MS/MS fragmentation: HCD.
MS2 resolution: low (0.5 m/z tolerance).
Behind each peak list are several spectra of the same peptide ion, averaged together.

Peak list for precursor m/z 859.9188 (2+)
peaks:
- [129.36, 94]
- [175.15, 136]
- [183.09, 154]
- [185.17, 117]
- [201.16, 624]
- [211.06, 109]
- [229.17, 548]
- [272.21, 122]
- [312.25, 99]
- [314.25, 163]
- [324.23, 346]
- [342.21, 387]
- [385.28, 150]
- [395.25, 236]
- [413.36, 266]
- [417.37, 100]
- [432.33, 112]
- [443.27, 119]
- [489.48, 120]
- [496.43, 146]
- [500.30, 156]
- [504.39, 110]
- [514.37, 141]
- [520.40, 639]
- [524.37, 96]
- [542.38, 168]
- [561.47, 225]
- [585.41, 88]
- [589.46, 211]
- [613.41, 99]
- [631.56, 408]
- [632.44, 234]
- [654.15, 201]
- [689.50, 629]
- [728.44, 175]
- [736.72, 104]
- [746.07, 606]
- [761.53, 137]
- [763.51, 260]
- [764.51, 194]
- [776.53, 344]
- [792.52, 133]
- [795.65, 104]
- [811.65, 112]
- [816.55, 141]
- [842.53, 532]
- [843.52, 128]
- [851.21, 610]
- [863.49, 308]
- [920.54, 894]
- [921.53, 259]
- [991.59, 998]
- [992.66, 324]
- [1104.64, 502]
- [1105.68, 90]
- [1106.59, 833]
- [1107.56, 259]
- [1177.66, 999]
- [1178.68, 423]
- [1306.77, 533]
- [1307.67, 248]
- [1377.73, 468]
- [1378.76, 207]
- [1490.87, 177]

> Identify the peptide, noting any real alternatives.
EVLAEADAGSSGAGSGGRK (confident)

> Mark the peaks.
1177.66 → y_14
991.59 → y_12
920.54 → y_11
1106.59 → y_13
689.50 → y_8
201.16 → a_2
851.21 → precursor-H2O++
746.07 → y_17++
229.17 → b_2
1306.77 → y_15
1377.73 → y_16
1178.68 → y_14 M+1
342.21 → b_3
324.23 → b_3-H2O
776.53 → y_9
992.66 → y_12 M+1
863.49 → y_10
413.36 → b_4
921.53 → y_11 M+1
1107.56 → y_13 M+1
1307.67 → y_15 M+1
395.25 → b_4-H2O
632.44 → y_7
561.47 → y_6
589.46 → y_14++
1378.76 → y_16 M+1
654.15 → y_15++
1490.87 → y_17
728.44 → b_7
542.38 → b_5
314.25 → a_3
385.28 → a_4
496.43 → y_12++
514.37 → a_5
432.33 → y_10++
504.39 → y_5
795.65 → y_18++
417.37 → y_4
613.41 → b_6
524.37 → b_5-H2O
585.41 → a_6